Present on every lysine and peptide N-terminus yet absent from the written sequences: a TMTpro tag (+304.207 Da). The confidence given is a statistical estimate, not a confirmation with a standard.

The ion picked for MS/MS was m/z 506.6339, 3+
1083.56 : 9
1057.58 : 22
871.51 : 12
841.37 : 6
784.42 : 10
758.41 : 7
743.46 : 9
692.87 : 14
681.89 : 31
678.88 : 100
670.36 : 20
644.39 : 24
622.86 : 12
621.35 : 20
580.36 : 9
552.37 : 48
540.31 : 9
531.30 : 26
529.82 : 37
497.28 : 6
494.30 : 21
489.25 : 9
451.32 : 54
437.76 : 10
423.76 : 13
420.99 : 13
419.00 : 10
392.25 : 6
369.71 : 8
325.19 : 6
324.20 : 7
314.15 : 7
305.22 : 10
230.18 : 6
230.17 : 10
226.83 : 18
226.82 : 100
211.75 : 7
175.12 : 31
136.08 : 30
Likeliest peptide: RGEQVIAWVR
Estimated confidence: high
Formula: C62[13C]7H113N19[15N]2O17; Theoretical neutral mass: 1516.8799 Da; Precursor mass error: -0.0 ppm; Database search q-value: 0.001; Cleavage: one end was not made by the enzyme
Matched peaks:
1083.56 : 9 n/a
1057.58 : 22 y9
871.51 : 12 y7
841.37 : 6 n/a
784.42 : 10 n/a
758.41 : 7 b4-NH3
743.46 : 9 y6
692.87 : 14 n/a
681.89 : 31 n/a
678.88 : 100 n/a
670.36 : 20 n/a
644.39 : 24 y5
622.86 : 12 b8++
621.35 : 20 n/a
580.36 : 9 n/a
552.37 : 48 n/a
540.31 : 9 n/a
531.30 : 26 y4
529.82 : 37 b7++
497.28 : 6 n/a
494.30 : 21 b6++
489.25 : 9 n/a
451.32 : 54 n/a
437.76 : 10 b5++
423.76 : 13 n/a
420.99 : 13 n/a
419.00 : 10 n/a
392.25 : 6 n/a
369.71 : 8 n/a
325.19 : 6 n/a
324.20 : 7 b3++
314.15 : 7 n/a
305.22 : 10 intact tag
230.18 : 6 n/a
230.17 : 10 n/a
226.83 : 18 n/a
226.82 : 100 n/a
211.75 : 7 n/a
175.12 : 31 y1
136.08 : 30 n/a

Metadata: The proteins underwent trypsin digestion. Spectra were acquired on Orbitrap Fusion Lumos.